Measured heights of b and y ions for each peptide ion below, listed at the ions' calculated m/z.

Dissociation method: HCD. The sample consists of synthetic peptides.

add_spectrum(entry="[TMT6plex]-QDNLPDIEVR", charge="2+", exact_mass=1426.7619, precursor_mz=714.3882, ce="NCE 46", ms2={175.119: (95, "y(1)"), 274.187: (100, "y(2)"), 358.229: (28, "b(1)"), 403.230: (7, "y(3)"), 421.243: (1, "y(7) 2+"), 473.256: (80, "b(2)"), 516.314: (62, "y(4)"), 587.299: (85, "b(3)"), 631.341: (3, "y(5)"), 700.383: (31, "b(4)"), 728.394: (11, "y(6)"), 797.435: (1, "b(5)"), 841.478: (4, "y(7)"), 912.462: (37, "b(6)"), 955.521: (14, "y(8)"), 1070.548: (3, "y(9)")})

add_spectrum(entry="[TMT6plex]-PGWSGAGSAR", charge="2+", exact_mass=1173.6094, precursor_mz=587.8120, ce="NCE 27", ms2={175.119: (100, "y(1)"), 384.244: (19, "b(2)"), 390.210: (9, "y(4)"), 518.268: (15, "y(6)"), 570.324: (30, "b(3)"), 605.300: (39, "y(7)"), 657.356: (14, "b(4)"), 714.377: (12, "b(5)"), 785.414: (15, "b(6)"), 791.379: (13, "y(8)"), 842.436: (11, "b(7)"), 848.401: (13, "y(9)"), 929.468: (33, "b(8)"), 1000.505: (42, "b(9)")})

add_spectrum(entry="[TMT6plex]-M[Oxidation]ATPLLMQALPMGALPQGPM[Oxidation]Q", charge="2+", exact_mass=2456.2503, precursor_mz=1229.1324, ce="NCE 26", ms2={391.165: (10, "y(3)"), 448.186: (17, "y(4)"), 448.243: (1, "b(2)"), 549.290: (4, "b(3)"), 673.297: (100, "y(6)"), 759.427: (2, "b(5)"), 786.381: (11, "y(7)"), 872.511: (5, "b(6)"), 914.440: (4, "y(9)"), 1003.552: (5, "b(7)"), 1131.610: (4, "b(8)"), 1142.533: (29, "y(11)"), 1202.647: (11, "b(9)"), 1255.617: (2, "y(12)"), 1315.732: (43, "b(10)"), 1543.825: (2, "b(12)"), 1600.846: (2, "b(13)"), 1671.883: (6, "b(14)"), 1784.967: (16, "b(15)")})

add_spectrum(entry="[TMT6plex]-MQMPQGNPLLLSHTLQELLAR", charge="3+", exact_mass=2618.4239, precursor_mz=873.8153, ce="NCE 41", ms2={175.119: (13, "y(1)"), 246.156: (3, "y(2)"), 359.240: (4, "y(3)"), 361.211: (13, "b(1)"), 472.324: (12, "y(4)"), 489.269: (46, "b(2)"), 584.328: (1, "y(10) 2+"), 601.367: (5, "y(5)"), 620.310: (100, "b(3)"), 717.363: (2, "b(4)"), 729.425: (10, "y(6)"), 842.509: (13, "y(7)"), 845.421: (13, "b(5)"), 902.443: (14, "b(6)"), 943.557: (23, "y(8)"), 1016.485: (57, "b(7)"), 1080.616: (15, "y(9)"), 1113.538: (1, "b(8)"), 1167.648: (24, "y(10)"), 1226.622: (5, "b(9)"), 1280.732: (18, "y(11)"), 1339.706: (2, "b(10)"), 1393.816: (11, "y(12)"), 1452.790: (1, "b(11)"), 1506.900: (2, "y(13)"), 1603.953: (4, "y(14)")})

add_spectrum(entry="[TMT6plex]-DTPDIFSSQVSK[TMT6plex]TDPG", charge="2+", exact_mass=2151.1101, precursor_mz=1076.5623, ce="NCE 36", ms2={173.092: (4, "y(2)"), 288.119: (1, "y(3)"), 345.197: (64, "b(1)"), 446.245: (48, "b(2)"), 658.325: (81, "b(4)"), 746.425: (7, "y(5)"), 771.409: (22, "b(5)"), 833.457: (15, "y(6)"), 882.483: (13, "b(12) 2+"), 918.477: (13, "b(6)"), 932.525: (8, "y(7)"), 933.006: (8, "b(13) 2+"), 990.520: (100, "b(14) 2+"), 1005.509: (6, "b(7)"), 1060.584: (3, "y(8)"), 1092.541: (4, "b(8)"), 1147.616: (5, "y(9)"), 1220.600: (9, "b(9)"), 1234.648: (7, "y(10)"), 1319.668: (7, "b(10)"), 1381.716: (5, "y(11)"), 1406.700: (2, "b(11)"), 1494.800: (5, "y(12)"), 1609.827: (1, "y(13)"), 1706.880: (3, "y(14)"), 1807.927: (1, "y(15)")})

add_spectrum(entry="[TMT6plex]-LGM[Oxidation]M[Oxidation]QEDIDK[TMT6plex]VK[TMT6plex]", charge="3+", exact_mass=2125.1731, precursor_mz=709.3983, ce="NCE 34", ms2={343.254: (16, "b(1)"), 376.276: (21, "y(1)"), 400.276: (4, "b(2)"), 416.805: (100, "y(3) 2+"), 474.318: (7, "y(4) 2+"), 475.344: (9, "y(2)"), 530.860: (69, "y(5) 2+"), 547.311: (3, "b(3)"), 588.374: (11, "y(6) 2+"), 652.895: (4, "y(7) 2+"), 716.924: (5, "y(8) 2+"), 790.442: (3, "y(9) 2+"), 826.425: (2, "b(10) 2+"), 832.602: (4, "y(3)"), 875.960: (3, "b(11) 2+"), 892.470: (2, "y(11) 2+"), 947.629: (3, "y(4)"), 1066.475: (3, "b(7)"), 1175.740: (1, "y(6)"), 1294.586: (2, "b(9)")})

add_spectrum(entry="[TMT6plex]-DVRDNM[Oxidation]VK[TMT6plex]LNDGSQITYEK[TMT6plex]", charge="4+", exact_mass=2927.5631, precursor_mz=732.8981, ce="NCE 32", ms2={345.197: (17, "b(1)"), 376.276: (50, "y(1)"), 505.318: (33, "y(2)"), 592.322: (33, "b(11) 3+"), 668.382: (50, "y(3)"), 683.026: (50, "b(14) 3+"), 716.903: (100, "b(8) 2+"), 720.721: (33, "b(15) 3+"), 754.404: (17, "b(16) 3+"), 769.429: (50, "y(4)")})

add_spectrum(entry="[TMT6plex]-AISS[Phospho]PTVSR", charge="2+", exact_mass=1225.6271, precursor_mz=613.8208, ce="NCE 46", ms2={175.119: (66, "y(1)"), 262.151: (28, "y(2)"), 280.164: (9, "y(5) 2+"), 301.207: (100, "b(1)"), 361.219: (9, "y(3)"), 414.291: (60, "b(2)"), 462.267: (3, "y(4)"), 501.323: (17, "b(3)"), 559.320: (48, "y(5)")})

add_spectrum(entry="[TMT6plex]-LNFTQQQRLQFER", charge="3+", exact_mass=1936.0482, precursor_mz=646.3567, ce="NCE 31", ms2={175.119: (80, "y(1)"), 304.162: (4, "y(2)"), 343.254: (15, "b(1)"), 346.690: (2, "y(5) 2+"), 451.230: (11, "y(3)"), 457.297: (17, "b(2)"), 488.770: (3, "y(7) 2+"), 579.289: (13, "y(4)"), 604.366: (26, "b(3)"), 616.828: (4, "y(9) 2+"), 623.349: (21, "b(8) 2+"), 667.352: (4, "y(10) 2+"), 679.891: (6, "b(9) 2+"), 692.373: (21, "y(5)"), 705.413: (22, "b(4)"), 740.886: (7, "y(11) 2+"), 743.920: (35, "b(10) 2+"), 797.908: (28, "y(12) 2+"), 817.454: (20, "b(11) 2+"), 833.472: (17, "b(5)"), 881.976: (100, "b(12) 2+"), 961.530: (9, "b(6)"), 1089.589: (5, "b(7)")})

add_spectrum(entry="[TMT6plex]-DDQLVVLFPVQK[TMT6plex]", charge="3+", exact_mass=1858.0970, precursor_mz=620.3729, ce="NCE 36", ms2={350.731: (18, "y(4) 2+"), 376.276: (30, "y(1)"), 424.266: (6, "y(5) 2+"), 460.224: (7, "b(2)"), 504.334: (44, "y(2)"), 588.283: (20, "b(3)"), 603.403: (22, "y(3)"), 700.456: (100, "y(4)"), 701.367: (52, "b(4)"), 800.435: (91, "b(5)"), 847.524: (20, "y(5)"), 899.504: (65, "b(6)"), 1012.588: (36, "b(7)")})

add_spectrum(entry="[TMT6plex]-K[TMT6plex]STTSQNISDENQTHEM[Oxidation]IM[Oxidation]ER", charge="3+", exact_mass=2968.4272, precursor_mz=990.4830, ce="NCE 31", ms2={175.119: (28, "y(1)"), 451.197: (17, "y(3)"), 489.213: (12, "y(7) 2+"), 539.736: (14, "y(8) 2+"), 546.327: (32, "b(6) 2+"), 603.348: (100, "b(7) 2+"), 659.890: (99, "b(8) 2+"), 660.787: (18, "y(10) 2+"), 703.406: (34, "b(9) 2+"), 711.316: (21, "y(5)"), 725.308: (26, "y(11) 2+"), 760.920: (83, "b(10) 2+"), 825.441: (38, "b(11) 2+"), 840.359: (24, "y(6)"), 882.462: (34, "b(12) 2+"), 946.492: (66, "b(13) 2+"), 977.418: (31, "y(7)"), 997.016: (29, "b(14) 2+"), 1065.545: (24, "b(15) 2+"), 1078.466: (27, "y(8)"), 1130.066: (37, "b(16) 2+"), 1205.689: (18, "b(7)"), 1318.773: (13, "b(8)"), 1520.832: (17, "b(10)"), 1564.637: (13, "y(12)")})

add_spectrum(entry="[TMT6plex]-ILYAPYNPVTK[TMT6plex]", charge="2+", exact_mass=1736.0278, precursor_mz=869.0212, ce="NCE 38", ms2={343.254: (100, "b(1)"), 376.276: (37, "y(1)"), 456.338: (88, "b(2)"), 477.323: (42, "y(2)"), 524.305: (1, "y(7) 2+"), 576.392: (3, "y(3)"), 619.402: (62, "b(3)"), 673.445: (55, "y(4)"), 690.439: (46, "b(4)"), 787.492: (13, "b(5)"), 950.555: (7, "b(6)"), 1047.604: (26, "y(7)"), 1064.598: (8, "b(7)"), 1118.641: (8, "y(8)"), 1281.704: (4, "y(9)"), 1394.788: (3, "y(10)")})

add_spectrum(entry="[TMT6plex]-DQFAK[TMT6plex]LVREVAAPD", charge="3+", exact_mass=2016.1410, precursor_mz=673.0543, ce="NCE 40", ms2={134.045: (2, "y(1)"), 231.098: (100, "y(2)"), 302.135: (6, "y(3)"), 345.197: (18, "b(1)"), 473.256: (8, "b(2)"), 524.813: (15, "b(5) 2+"), 581.355: (20, "b(6) 2+"), 620.324: (5, "b(3)"), 630.889: (14, "b(7) 2+"), 663.901: (3, "y(10) 2+"), 773.461: (10, "b(9) 2+"), 822.995: (12, "b(10) 2+"), 836.983: (9, "y(13) 2+"), 858.514: (22, "b(11) 2+"), 894.033: (9, "b(12) 2+"), 969.536: (3, "y(9)")})